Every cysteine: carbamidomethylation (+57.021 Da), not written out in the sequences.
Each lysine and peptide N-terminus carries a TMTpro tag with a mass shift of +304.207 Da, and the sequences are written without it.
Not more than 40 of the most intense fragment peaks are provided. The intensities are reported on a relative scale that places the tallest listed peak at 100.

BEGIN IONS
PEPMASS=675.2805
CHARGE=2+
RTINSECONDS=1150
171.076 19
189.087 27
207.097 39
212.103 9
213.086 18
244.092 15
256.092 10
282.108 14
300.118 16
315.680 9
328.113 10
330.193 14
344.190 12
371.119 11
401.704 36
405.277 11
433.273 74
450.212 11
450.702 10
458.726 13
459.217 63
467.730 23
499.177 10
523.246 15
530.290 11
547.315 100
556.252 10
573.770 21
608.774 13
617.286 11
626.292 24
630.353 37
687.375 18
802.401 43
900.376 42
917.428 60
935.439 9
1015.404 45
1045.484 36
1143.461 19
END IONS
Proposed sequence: QNT(ph)GDDQTS (very high, 99%)
Modifications: phosphorylation on T3
Theoretical neutral mass: 1348.5469 Da
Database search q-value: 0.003
Source protein: Golgi apparatus membrane protein TVP23 homolog B (TVP23B, Q9NYZ1)
Precursor neutral mass: 1348.546 Da
Peak identities:
547.315: b2
433.273: b1
917.428: b6-98
1015.404: b6
802.401: b5-98
900.376: b5
207.097: y2
630.353: b3-98
1045.484: b7-98
189.087: y2-18
626.292: precursor-98^2
1143.461: b7
687.375: b4-98
244.092: internal-DQ
405.277: a1
530.290: b2-17

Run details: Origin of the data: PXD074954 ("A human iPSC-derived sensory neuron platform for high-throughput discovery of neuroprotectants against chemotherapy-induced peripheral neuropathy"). The analysed material came from Homo sapiens. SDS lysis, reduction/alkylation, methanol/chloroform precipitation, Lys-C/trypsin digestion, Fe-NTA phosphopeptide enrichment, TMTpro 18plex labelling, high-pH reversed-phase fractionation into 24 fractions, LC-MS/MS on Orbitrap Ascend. Experimental condition: run type: fraction series; extract: Fe-NTA phosphopeptide enrichment; fraction: 5. The proteins were cleaved with trypsin. Instrument and fragmentation method: Orbitrap Ascend, HCD.